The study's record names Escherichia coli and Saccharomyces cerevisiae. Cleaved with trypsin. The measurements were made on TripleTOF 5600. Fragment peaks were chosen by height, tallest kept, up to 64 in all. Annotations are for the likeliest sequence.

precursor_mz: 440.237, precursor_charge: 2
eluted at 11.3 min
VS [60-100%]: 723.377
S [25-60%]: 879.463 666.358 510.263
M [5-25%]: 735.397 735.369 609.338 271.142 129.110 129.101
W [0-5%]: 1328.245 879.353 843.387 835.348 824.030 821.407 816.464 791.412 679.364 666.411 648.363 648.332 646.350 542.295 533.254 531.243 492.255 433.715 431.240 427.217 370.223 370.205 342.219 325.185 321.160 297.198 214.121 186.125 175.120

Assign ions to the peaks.
y1 = 175.12 | y4 = 510.26 | y5 = 609.34 | y6 = 666.36 | y7 = 723.38 | b2 = 214.12 | b3 = 271.14 | b4 = 370.21 | b6 = 542.30 | y2-NH3 = 321.16 | y4-H2O = 492.26 | a1 = 129.10 | a2 = 186.13 | prec-H2O(2+) = 431.24

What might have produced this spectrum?
[Carbamidomethyl]-VGGVATYR
Est. probability: 85%
Runners-up: another sequence or form, probability 15%